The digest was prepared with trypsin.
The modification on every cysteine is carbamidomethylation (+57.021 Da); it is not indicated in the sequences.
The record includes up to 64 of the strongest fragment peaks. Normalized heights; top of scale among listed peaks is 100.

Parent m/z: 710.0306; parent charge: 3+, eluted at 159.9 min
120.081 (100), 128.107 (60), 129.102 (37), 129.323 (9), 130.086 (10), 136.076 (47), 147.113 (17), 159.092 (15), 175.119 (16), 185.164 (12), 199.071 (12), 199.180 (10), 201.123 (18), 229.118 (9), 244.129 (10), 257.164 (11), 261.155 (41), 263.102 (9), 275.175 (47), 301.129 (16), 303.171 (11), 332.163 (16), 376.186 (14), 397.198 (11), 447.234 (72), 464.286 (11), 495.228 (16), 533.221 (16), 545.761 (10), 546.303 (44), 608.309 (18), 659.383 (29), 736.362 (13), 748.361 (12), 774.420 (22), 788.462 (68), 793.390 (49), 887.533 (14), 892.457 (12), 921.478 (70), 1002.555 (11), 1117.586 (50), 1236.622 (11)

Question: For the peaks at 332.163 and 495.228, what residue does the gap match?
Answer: The residue matching the gap of 163.065 is tyrosine (Y), residue mass 163.063.

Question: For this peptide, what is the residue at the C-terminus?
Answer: Lysine, written K.

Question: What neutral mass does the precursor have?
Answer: Using (m/z − 1.00728) × 3, the mass is 2127.070 Da.

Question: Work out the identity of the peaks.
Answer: 120.081 immonium F, 447.234 y3, 921.478 y7, 793.390 b7, 136.076 immonium Y, 546.303 y4, 261.155 y2, 129.102 y1-H2O, 659.383 y5, 774.420 y6, 608.309 b5, 201.123 int VE-CO, 147.113 y1, 332.163 b3, 495.228 b4, 301.129 int WN, 159.092 immonium W, 376.186 int FDI, 736.362 b6, 892.457 b8, 1236.622 y10, 244.129 y2-NH3, 130.086 y1-NH3, 229.118 int VE, 263.102 int FD

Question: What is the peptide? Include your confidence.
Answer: {"LAM(ox)YLQGVESVFDIVWNK": "99%"}